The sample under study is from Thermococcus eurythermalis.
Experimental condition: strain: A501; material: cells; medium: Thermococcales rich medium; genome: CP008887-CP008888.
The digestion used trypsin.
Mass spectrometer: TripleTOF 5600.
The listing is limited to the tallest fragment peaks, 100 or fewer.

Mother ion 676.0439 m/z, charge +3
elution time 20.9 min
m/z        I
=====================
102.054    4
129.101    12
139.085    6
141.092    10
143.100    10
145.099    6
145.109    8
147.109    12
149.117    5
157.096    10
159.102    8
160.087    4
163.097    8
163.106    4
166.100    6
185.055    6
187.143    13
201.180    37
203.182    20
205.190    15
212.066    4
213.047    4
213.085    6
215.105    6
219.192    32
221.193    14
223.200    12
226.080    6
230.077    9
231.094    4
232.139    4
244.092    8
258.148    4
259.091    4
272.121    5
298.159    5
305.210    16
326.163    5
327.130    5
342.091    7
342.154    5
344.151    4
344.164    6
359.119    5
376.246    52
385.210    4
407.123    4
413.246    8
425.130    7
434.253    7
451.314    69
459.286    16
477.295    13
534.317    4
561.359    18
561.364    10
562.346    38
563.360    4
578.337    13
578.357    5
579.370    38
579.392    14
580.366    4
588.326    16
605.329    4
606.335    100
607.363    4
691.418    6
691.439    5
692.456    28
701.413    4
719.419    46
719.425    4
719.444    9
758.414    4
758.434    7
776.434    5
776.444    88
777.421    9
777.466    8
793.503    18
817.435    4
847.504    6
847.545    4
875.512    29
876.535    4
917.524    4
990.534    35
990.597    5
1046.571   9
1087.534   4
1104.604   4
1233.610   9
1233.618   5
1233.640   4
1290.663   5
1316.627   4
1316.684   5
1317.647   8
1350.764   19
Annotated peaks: y_1 (451.314) | y_2 (579.370) | y_3 (692.456) | y_4 (793.503) | b_1 (376.246) | b_2 (477.295) | b_3 (606.335) | b_4 (719.425) | b_5 (776.444) | b_6 (875.512) | b_7 (990.534) | b_9 (1233.618) | y_2-H2O (561.364) | y_2-NH3 (562.346) | y_8-NH3 (1233.640) | y_9-NH3 (1290.663) | y_12-NH3++ (817.435) | b_2-H2O (459.286) | b_3-H2O (588.326) | b_4-H2O (701.413) | b_5-H2O (758.434) | b_8-NH3 (1087.534) | b_10-NH3 (1317.647) | a_3 (578.337) | GV-CO internal (129.101) | GV internal (157.096) | TE-H2O internal (213.085) | NE-H2O internal (226.080) | DN internal (230.077) | TE internal (231.094) | NE internal (244.092) | GVD internal (272.121) | DNE internal (359.119) | E immonium (102.054) | intact tag (305.210)
Proposed sequence: [iTRAQ8plex]-ATELGVDNETLQK[iTRAQ8plex]
ID confidence: 99%
Alternative assignments: n/a
Elemental formula: C73[13C]14H148N22[15N]2O30
Precursor error: -5.2 ppm
Share of listed intensity explained: 56%
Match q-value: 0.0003
Source protein: Peptidase S8/S53 domain-containing protein (TEU_06030, A0A097QTW9)
Species: Thermococcus eurythermalis
Precursor neutral mass: 2025.110 Da